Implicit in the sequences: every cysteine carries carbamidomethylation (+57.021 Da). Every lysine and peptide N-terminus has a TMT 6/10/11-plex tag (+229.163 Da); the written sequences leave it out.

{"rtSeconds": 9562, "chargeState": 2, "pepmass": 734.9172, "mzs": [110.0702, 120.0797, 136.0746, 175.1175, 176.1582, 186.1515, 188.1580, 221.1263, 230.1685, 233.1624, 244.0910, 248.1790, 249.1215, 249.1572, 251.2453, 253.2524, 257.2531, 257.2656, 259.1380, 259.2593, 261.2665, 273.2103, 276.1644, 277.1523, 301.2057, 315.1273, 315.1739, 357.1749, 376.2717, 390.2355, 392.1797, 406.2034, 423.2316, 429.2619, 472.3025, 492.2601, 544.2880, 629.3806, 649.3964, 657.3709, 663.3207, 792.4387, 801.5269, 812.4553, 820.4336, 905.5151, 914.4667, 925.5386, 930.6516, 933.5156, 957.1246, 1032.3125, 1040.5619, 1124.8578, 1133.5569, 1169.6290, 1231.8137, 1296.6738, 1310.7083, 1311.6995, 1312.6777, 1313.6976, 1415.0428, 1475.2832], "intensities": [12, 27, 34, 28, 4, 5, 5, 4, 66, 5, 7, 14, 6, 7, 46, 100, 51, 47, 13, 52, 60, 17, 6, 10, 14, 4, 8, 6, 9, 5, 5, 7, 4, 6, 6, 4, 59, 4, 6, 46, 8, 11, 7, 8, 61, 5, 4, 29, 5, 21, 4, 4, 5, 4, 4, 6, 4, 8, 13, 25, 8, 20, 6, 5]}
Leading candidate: AQDLYILFTR
How sure: 99%
Not ruled out: none close
Modifications: only the fixed ones; Explained intensity: 45%; Cleavages seen: 9 of 9; Source protein: Poly [ADP-ribose] polymerase (MGAL_10B032600, A0A8B6CYA7); Position in protein: 1533-1542; Species: Mytilus galloprovincialis; Order taken from the database: none
Peak labels: 120.0797 Imm-F, 136.0746 Imm-Y, 175.1175 y1, 230.1685 intact tag, 259.1380 y2-NH3, 273.2103 a1, 276.1644 y2, 301.2057 b1, 357.1749 int(QDL), 390.2355 int(LYI), 392.1797 int(DLY), 406.2034 y3-NH3, 423.2316 y3, 429.2619 b2, 544.2880 b3, 629.3806 a4, 649.3964 y5, 657.3709 b4, 792.4387 a5, 812.4553 y6, 820.4336 b5, 905.5151 a6, 925.5386 y7, 933.5156 b6, 1040.5619 y8

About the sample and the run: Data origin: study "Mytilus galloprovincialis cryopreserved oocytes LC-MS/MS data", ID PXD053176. The sample was obtained from Mytilus galloprovincialis. Experimental condition: material: oocytes; multiplexed conditions: seawater control, DMSO 1.5 M, ethylene glycol 1.5 M, each cryoprotectant with flash freezing or monitored slow freezing; fraction: 7. Proteolysis: trypsin. The spectra were recorded on LTQ Orbitrap Elite.